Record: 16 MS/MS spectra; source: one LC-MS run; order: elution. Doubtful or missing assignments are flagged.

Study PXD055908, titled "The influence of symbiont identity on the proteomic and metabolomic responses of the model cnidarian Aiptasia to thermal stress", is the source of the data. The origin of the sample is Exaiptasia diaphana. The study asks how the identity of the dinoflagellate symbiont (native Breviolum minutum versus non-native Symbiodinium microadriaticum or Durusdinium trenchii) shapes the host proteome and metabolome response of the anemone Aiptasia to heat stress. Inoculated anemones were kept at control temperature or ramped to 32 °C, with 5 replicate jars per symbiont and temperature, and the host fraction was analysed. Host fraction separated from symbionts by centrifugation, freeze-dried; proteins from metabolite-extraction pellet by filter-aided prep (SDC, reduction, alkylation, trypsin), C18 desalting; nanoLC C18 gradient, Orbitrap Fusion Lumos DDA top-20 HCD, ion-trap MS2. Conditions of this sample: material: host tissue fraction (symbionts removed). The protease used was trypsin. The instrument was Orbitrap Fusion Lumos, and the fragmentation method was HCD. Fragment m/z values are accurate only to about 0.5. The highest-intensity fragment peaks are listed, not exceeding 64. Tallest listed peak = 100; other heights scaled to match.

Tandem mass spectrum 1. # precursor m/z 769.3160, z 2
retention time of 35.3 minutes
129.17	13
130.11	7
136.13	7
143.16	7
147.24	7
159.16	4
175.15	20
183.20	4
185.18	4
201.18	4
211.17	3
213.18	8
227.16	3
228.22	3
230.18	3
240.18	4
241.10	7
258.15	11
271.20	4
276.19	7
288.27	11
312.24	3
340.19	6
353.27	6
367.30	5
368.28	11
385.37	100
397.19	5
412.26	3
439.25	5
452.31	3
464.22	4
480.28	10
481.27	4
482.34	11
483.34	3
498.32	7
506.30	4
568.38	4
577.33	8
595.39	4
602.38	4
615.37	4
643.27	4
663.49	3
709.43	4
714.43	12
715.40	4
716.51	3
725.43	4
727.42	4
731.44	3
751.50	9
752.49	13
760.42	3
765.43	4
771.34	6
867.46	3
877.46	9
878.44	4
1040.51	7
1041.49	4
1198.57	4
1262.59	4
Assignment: C(pyrocam)PVGTYYHADDEK (0.70)
Peaks accounted for:
129.17 → y1-H2O
714.43 → y6
258.15 → y2-H2O
480.28 → b5-H2O
877.46 → y7
213.18 → a2
577.33 → y5
241.10 → b2
147.24 → y1
276.19 → y2
136.13 → Y immonium
1040.51 → y8
498.32 → b5
340.19 → b3
397.19 → b4
439.25 → y7++
1198.57 → y10
878.44 → y7 13C
643.27 → b6-H2O
1262.59 → b11
481.27 → b5-H2O 13C
506.30 → y4
1041.49 → y8 13C
715.40 → y6 13C
760.42 → precursor-H2O++
312.24 → a3

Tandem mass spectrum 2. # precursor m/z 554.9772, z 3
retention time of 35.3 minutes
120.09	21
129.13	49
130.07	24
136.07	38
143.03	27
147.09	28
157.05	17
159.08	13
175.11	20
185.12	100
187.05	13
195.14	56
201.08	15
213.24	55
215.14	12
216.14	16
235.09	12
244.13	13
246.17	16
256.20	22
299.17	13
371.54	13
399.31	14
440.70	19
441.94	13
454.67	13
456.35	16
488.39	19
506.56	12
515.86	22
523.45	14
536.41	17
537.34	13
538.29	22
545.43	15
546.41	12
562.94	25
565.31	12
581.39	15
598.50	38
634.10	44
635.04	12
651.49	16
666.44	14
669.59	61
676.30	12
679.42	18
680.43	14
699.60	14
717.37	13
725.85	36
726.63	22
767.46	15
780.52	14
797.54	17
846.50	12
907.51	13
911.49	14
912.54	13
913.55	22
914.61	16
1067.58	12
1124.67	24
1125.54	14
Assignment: IVLAAAGGVNH(cam)DELVK (0.60) / IVLAAAGGVNHDE(cam)LVK (0.10) / IVLAAAGGVNHD(cam)ELVK (0.05)
Peaks accounted for for the leading candidate:
185.12 → a2
669.59 → y13++
195.14 → b2-H2O
213.24 → b2
129.13 → y1-H2O
634.10 → y12++
598.50 → y11++
725.85 → y14++
147.09 → y1
562.94 → y10++
1124.67 → y10
488.39 → y4
797.54 → y6
456.35 → y7++
246.17 → y2
911.49 → y7
1125.54 → y10 13C
399.31 → y6++ or y11+++
1067.58 → y9

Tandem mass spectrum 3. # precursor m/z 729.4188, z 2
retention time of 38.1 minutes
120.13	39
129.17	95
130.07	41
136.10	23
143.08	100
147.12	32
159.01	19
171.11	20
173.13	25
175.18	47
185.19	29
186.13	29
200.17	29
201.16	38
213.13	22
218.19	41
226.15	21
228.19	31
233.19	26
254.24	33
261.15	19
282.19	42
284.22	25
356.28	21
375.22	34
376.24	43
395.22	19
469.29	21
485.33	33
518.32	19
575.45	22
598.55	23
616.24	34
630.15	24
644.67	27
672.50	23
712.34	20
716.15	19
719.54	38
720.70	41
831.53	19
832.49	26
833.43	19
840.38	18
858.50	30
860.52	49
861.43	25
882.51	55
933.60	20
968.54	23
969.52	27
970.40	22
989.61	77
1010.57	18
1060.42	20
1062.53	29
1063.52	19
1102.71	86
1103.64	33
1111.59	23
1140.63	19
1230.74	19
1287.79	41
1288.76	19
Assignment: (cam)-IGKLETQIETLR (0.85)
Modified residues: carbamidomethylation on the N-terminus
Theoretical neutral mass: 1456.8249 Da
Matched intensity: 38%
Backbone bonds with an ion: 7 of 11
Source protein: Uncharacterized protein (A0A913WWE5)
Peaks accounted for:
143.08 → a1
1102.71 → y9
989.61 → y8
860.52 → y7
175.18 → y1
720.70 → precursor-H2O++
1287.79 → y11
616.24 → y10++
1103.64 → y9 13C
228.19 → b2
200.17 → a2
644.67 → y11++
861.43 → y7 13C
598.55 → b5
356.28 → b3
469.29 → b4
171.11 → b1
1288.76 → y11 13C
518.32 → y4
1230.74 → y10

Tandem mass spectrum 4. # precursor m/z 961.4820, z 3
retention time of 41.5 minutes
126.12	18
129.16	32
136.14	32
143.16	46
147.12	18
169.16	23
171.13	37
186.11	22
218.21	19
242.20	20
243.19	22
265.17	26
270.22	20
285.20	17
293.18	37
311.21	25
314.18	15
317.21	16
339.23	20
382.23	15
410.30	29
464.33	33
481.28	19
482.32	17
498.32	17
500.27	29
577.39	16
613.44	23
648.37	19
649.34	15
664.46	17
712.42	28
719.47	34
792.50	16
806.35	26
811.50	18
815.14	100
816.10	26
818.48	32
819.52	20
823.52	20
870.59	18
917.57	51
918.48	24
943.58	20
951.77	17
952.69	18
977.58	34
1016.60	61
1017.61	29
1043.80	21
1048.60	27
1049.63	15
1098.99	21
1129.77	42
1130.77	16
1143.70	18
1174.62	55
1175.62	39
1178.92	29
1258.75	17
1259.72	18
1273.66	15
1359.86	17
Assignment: AVANGLAAQGQYKGC(cam)GESAAGQQSLFVAK picked at isotope +1 (0.90)
Modified residues: carbamidomethylation on C15
Theoretical neutral mass: 2880.4188 Da
Matched intensity: 31%
Backbone bonds with an ion: 13 of 28
Source protein: Fructose-bisphosphate aldolase (A0A913WT73)
Peaks accounted for:
917.57 → b19++
143.16 → a2
171.13 → b2
977.58 → y9
464.33 → y4
129.16 → y1-H2O
136.14 → Y immonium
1178.92 → y23++
1048.60 → y10
1043.80 → y20++
339.23 → b4-NH3
242.20 → b3
218.21 → y2
147.12 → y1
498.32 → a6
664.46 → y6
317.21 → y3
792.50 → y7
577.39 → y5
1049.63 → y10 13C

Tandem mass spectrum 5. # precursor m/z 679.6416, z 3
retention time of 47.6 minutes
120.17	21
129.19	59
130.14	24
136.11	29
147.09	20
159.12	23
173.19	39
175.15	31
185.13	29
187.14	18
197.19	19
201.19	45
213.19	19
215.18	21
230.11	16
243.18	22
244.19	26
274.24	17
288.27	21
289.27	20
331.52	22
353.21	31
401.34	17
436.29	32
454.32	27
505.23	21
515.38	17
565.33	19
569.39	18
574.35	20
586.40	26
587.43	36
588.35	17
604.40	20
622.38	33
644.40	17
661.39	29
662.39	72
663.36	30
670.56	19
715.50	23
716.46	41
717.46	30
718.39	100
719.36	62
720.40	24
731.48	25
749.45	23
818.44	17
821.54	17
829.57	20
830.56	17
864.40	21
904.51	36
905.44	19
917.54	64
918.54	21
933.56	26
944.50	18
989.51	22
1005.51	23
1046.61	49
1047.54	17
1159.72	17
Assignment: (cam)-YFHVDVNGPSDSPFEGGR (0.40) / YFH(cam)VDVNGPSDSPFEGGR (0.35)
Peaks accounted for for the leading candidate:
662.39 → y6
587.43 → b10++
175.15 → y1
663.36 → y6 13C
136.11 → Y immonium
586.40 → b4-H2O
731.48 → y7-H2O
749.45 → y7
989.51 → b8
505.23 → b3
215.18 → y2-NH3
120.17 → F immonium
864.40 → y8
604.40 → b4
565.33 → y5
644.40 → y6-H2O
818.44 → b6

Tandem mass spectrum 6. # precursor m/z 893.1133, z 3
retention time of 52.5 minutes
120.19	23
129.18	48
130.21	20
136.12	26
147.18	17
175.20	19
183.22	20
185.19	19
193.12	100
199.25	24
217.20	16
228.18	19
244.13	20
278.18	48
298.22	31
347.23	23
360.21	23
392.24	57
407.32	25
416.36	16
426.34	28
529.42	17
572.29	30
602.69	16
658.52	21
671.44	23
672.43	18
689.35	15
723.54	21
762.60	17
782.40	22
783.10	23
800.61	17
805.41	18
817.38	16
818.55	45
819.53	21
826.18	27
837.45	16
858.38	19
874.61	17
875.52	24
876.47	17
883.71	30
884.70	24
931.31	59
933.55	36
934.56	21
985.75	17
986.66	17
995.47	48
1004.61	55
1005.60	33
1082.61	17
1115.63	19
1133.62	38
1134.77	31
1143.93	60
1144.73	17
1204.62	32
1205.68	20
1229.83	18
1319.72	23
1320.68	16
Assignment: (cam)-YGNPTVKPISPFDAEADC(cam)ELLRK (0.70)
Peaks accounted for:
193.12 → a1
1143.93 → y20++
931.31 → y16++
392.24 → b3
1004.61 → y8
129.18 → y1-H2O
278.18 → b2
995.47 → y17++
818.55 → y6
1133.62 → y9
933.55 → y7
1005.60 → y8 13C
1204.62 → y10
1134.77 → y9 13C
572.29 → b5-H2O
826.18 → y14++
136.12 → Y immonium
120.19 → F immonium
1319.72 → y11
782.40 → y13++
934.56 → y7 13C
658.52 → y5
819.53 → y6 13C
1205.68 → y10 13C
1115.63 → y9-H2O
147.18 → y1
529.42 → y4
1320.68 → y11 13C
416.36 → y3
837.45 → b15++
689.35 → b6

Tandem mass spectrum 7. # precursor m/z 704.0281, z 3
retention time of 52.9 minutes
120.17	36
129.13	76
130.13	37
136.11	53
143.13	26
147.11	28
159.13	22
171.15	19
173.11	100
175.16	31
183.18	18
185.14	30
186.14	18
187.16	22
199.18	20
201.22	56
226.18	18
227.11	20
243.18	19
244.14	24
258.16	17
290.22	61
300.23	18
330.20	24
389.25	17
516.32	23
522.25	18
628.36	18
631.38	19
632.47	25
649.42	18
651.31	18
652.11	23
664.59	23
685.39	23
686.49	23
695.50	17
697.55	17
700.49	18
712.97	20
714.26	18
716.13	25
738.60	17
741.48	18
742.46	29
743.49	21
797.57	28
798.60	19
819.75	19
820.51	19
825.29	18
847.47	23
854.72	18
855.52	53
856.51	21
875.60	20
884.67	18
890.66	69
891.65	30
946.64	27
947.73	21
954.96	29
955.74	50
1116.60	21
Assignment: SLEADYETAQQKIKDLEK picked at isotope +1 (0.99)
Modified residues: none
Theoretical neutral mass: 2108.0637 Da
Matched intensity: 35%
Backbone bonds with an ion: 7 of 17
Source protein: Uncharacterized protein (A0A913WWE5)
Peaks accounted for:
173.11 → a2
129.13 → y1-H2O
890.66 → y15++
201.22 → b2
136.11 → Y immonium
954.96 → y16++
797.57 → y13++
147.11 → y1
716.13 → y12++
632.47 → y5
330.20 → b3
516.32 → b5
651.31 → y11++ or a6
183.18 → b2-H2O
389.25 → y3
258.16 → y2-H2O

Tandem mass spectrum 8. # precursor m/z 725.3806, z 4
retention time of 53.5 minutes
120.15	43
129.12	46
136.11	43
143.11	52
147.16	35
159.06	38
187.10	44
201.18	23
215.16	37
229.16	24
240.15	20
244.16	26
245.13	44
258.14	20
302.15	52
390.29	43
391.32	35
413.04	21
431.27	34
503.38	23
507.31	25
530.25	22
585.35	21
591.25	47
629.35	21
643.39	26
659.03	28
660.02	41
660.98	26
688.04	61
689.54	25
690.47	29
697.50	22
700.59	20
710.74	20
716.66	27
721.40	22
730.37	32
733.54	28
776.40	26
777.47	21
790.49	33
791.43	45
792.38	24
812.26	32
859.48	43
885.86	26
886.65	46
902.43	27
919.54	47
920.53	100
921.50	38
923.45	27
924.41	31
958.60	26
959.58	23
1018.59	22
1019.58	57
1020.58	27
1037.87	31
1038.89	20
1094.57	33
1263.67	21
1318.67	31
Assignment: HKSYIFYIQEGKPKGTVVDSVTASDK picked at isotope +1 (0.90)
Modified residues: none
Theoretical neutral mass: 2896.4971 Da
Matched intensity: 21%
Backbone bonds with an ion: 7 of 25
Source protein: Cadherin domain-containing protein (A0A913YAZ7)
Peaks accounted for:
129.12 → y1-H2O
120.15 → F immonium
136.11 → Y immonium
859.48 → y17++
660.02 → b17+++
147.16 → y1
1318.67 → b24++
690.47 → y7-NH3
923.45 → y18++
776.40 → b6
244.16 → y2-H2O
503.38 → y5-H2O
629.35 → b5

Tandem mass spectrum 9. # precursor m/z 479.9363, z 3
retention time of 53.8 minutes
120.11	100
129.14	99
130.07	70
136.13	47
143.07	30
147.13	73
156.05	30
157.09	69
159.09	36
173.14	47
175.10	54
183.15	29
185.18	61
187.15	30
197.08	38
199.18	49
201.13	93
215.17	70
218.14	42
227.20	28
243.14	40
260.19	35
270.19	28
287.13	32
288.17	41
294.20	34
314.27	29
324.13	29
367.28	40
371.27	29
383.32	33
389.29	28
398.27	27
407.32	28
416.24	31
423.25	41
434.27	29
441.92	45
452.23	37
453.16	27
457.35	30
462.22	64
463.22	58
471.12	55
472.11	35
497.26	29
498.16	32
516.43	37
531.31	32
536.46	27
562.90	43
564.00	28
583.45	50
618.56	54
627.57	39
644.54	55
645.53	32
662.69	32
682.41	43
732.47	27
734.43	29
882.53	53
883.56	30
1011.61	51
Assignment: IAELESLVH(cam)ELK (0.75)
Peaks accounted for:
129.14 → y1-H2O
147.13 → y1
157.09 → a2
185.18 → b2
882.53 → y7
1011.61 → y8
583.45 → y4
441.92 → y7++
562.90 → y9++
682.41 → y5
627.57 → y10++
260.19 → y2
883.56 → y7 13C
314.27 → b3
371.27 → y3-H2O
497.26 → y8-H2O++
389.29 → y3
398.27 → y6++

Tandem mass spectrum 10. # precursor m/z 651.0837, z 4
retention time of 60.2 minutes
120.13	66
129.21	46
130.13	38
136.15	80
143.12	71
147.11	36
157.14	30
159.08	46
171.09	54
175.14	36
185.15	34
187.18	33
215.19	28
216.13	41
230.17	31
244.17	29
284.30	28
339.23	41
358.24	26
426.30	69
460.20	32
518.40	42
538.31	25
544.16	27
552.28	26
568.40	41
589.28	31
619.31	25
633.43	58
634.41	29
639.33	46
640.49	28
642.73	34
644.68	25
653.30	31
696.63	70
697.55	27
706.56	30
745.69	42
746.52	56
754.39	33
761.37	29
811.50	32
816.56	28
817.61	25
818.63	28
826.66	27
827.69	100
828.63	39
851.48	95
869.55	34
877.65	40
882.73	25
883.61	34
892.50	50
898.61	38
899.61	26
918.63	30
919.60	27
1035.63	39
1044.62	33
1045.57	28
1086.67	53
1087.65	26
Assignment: LGLEGYSQVYVDQIHSDVHAITR picked at isotope +1 (0.98)
Modified residues: none
Theoretical neutral mass: 2599.3031 Da
Matched intensity: 33%
Backbone bonds with an ion: 10 of 22
Source protein: Glycogen debranching enzyme (A0A913Y759)
Peaks accounted for:
827.69 → y14++
136.15 → Y immonium
143.12 → a2
696.63 → y6 or y12++
633.43 → b6
171.09 → b2
639.33 → y11++
1035.63 → y9
898.61 → y8
175.14 → y1
811.50 → y7
460.20 → y4
157.14 → y1-H2O
634.41 → b6 13C
284.30 → b3
818.63 → y14-H2O++
899.61 → y8 13C
552.28 → y14+++

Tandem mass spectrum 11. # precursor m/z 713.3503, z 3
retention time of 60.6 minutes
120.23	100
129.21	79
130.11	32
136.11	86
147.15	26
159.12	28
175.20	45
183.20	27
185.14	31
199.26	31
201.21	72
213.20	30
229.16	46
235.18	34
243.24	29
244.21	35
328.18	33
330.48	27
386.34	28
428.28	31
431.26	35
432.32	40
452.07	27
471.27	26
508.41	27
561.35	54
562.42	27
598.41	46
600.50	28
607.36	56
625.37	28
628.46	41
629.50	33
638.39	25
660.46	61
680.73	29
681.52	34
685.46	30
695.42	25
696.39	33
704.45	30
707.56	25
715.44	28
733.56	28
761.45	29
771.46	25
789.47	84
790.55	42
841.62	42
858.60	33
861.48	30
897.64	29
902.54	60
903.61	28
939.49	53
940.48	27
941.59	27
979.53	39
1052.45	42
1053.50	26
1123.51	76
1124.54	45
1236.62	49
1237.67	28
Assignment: C(pyrocam)LAETDHEIALLEVEKER (0.70)
Peaks accounted for:
789.47 → y6
1123.51 → b10
660.46 → y5
902.54 → y7
561.35 → y4
939.49 → b8
1236.62 → b11
229.16 → a2
175.20 → y1
1124.54 → b10 13C
790.55 → y6 13C
841.62 → y14++
1052.45 → b9
432.32 → y3
328.18 → b3
1237.67 → b11 13C
733.56 → y12++
600.50 → y10++
903.61 → y7 13C
941.59 → y16++
452.07 → y7++
508.41 → y8++
940.48 → b8 13C
1053.50 → b9 13C
771.46 → y6-H2O
707.56 → precursor-H2O+++

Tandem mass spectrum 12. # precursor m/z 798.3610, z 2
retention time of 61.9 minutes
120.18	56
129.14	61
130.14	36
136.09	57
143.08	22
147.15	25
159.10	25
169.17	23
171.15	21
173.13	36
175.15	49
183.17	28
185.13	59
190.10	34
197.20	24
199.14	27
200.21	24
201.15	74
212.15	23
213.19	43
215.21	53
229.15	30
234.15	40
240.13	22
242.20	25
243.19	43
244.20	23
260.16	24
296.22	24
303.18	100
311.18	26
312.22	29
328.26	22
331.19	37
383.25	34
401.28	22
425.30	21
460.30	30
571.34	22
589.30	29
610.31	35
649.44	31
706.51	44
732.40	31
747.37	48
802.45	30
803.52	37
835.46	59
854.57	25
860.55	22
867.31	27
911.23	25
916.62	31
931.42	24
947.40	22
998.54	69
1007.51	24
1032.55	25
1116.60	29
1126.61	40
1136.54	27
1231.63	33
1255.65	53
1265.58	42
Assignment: (cam)-C(cam)LEEFLHNFDSK (0.65)
Peaks accounted for:
303.18 → a2
129.14 → y1-H2O
120.18 → F immonium
747.37 → y6
1265.58 → y10
234.15 → y2
331.19 → b2
610.31 → y5
190.10 → a1
460.30 → b3
589.30 → b4
1136.54 → y9
147.15 → y1
1007.51 → y8
571.34 → b4-H2O
860.55 → y7

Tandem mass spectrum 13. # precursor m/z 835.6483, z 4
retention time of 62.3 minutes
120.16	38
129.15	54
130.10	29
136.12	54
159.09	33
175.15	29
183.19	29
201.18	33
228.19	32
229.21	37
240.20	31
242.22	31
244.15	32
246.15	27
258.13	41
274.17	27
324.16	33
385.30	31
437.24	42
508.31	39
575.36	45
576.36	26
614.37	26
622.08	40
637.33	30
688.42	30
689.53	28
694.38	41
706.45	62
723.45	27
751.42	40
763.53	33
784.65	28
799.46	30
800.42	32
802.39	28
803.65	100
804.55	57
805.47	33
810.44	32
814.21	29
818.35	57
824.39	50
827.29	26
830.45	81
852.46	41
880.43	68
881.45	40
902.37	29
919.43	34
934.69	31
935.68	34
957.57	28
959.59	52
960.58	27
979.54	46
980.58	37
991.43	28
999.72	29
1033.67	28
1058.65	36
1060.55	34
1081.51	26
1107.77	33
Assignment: DAHLAEGWVM(ox)SQESTLKTDYTGVDIAEVEK picked at isotope +1 (0.98)
Modified residues: oxidation on M10
Theoretical neutral mass: 3337.5660 Da
Matched intensity: 30%
Backbone bonds with an ion: 14 of 29
Peaks accounted for:
880.43 → b8
136.12 → Y immonium
129.15 → y1-H2O
959.59 → y9
979.54 → b9
575.36 → y5
437.24 → b4
694.38 → b7
881.45 → b8 13C
508.31 → b5
1058.65 → b19++
1060.55 → y10
324.16 → b3
688.42 → y6
637.33 → b6
999.72 → y18++
784.65 → y14++
960.58 → y9 13C

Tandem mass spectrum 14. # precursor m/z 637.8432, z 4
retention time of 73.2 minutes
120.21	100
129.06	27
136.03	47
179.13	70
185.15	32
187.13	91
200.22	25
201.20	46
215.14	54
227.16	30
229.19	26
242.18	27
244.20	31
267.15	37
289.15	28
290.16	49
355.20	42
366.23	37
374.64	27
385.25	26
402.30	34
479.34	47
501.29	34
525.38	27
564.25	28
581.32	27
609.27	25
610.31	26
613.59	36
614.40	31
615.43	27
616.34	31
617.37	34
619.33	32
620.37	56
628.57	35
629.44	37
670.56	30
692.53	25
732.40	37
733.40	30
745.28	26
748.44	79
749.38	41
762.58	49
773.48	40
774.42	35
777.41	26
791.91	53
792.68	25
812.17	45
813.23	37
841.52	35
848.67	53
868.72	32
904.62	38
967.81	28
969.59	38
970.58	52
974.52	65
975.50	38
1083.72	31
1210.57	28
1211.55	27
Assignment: (cam)-TDQVIQALVALIHDPEPEHPLR (0.55) / TD(cam)QVIQALVALIHDPEPEHPLR (0.10)
Peaks accounted for for the leading candidate:
748.44 → y6
974.52 → y8
762.58 → y13++
812.17 → y14++
749.38 → y6 13C
975.50 → y8 13C
402.30 → b3
501.29 → b4
868.72 → y15++
670.56 → y11++
967.81 → y17++
374.64 → y6++
385.25 → y3

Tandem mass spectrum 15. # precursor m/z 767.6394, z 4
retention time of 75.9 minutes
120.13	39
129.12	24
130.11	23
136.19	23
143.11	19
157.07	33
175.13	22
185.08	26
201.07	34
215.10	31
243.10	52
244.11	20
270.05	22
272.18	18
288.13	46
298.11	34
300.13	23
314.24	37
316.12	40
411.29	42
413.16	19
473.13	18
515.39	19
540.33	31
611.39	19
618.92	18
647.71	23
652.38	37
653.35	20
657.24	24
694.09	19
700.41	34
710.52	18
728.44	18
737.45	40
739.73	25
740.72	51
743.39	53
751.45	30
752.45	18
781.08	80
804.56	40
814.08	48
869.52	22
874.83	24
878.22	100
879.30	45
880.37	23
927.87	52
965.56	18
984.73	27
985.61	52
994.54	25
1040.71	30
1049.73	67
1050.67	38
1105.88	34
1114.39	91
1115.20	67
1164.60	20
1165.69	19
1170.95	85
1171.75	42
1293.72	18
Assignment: EWIEAVLEEN(deam)VFEGKEGLDQVHQVLR (0.85)
Modified residues: deamidation on N10
Theoretical neutral mass: 3066.5298 Da
Matched intensity: 51%
Backbone bonds with an ion: 17 of 25
Source protein: Calponin-homology (CH) domain-containing protein (A0A913WXR1)
Peaks accounted for:
878.22 → y15++
1114.39 → y19++
1170.95 → y20++
781.08 → y20+++
1049.73 → y18++
743.39 → y19+++
814.08 → y21+++
288.13 → y2
316.12 → b2
804.56 → y14++
120.13 → F immonium
652.38 → y5
298.11 → b2-H2O
157.07 → y1-H2O
751.45 → y6
1040.71 → y18-H2O++
994.54 → y8
739.73 → y13++
657.24 → y17+++ or b11++
270.05 → y2-H2O
175.13 → y1
1164.60 → y10
653.35 → y5 13C
611.39 → b5-H2O
515.39 → y4
618.92 → y16+++
752.45 → y6 13C
1293.72 → y11
728.44 → b6

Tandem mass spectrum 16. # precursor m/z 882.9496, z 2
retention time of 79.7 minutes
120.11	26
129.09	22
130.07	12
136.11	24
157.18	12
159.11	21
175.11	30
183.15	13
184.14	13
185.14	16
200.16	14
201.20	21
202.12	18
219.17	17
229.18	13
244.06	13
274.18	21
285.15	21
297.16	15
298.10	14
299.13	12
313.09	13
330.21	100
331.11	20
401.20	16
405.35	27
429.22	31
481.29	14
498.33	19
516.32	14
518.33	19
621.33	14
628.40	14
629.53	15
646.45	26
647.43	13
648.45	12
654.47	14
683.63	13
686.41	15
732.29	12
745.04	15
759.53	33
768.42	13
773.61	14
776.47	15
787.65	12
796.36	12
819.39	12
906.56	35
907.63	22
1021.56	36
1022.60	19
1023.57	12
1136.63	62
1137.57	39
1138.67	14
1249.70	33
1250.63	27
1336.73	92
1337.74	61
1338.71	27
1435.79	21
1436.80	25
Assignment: (cam)-SGQVSLDDFIQIMVR (0.75)
Peaks accounted for:
330.21 → b3
1336.73 → y11
1136.63 → y9
1337.74 → y11 13C
1137.57 → y9 13C
1021.56 → y8
906.56 → y7
759.53 → y6
1249.70 → y10
429.22 → b4
175.11 → y1
405.35 → y3
1250.63 → y10 13C
646.45 → y5
120.11 → F immonium
907.63 → y7 13C
1435.79 → y12
274.18 → y2
1022.60 → y8 13C
498.33 → b5-H2O
518.33 → y4
202.12 → b2
401.20 → a4
516.32 → b5
628.40 → y5-H2O
313.09 → b3-NH3
647.43 → y5 13C
157.18 → y1-H2O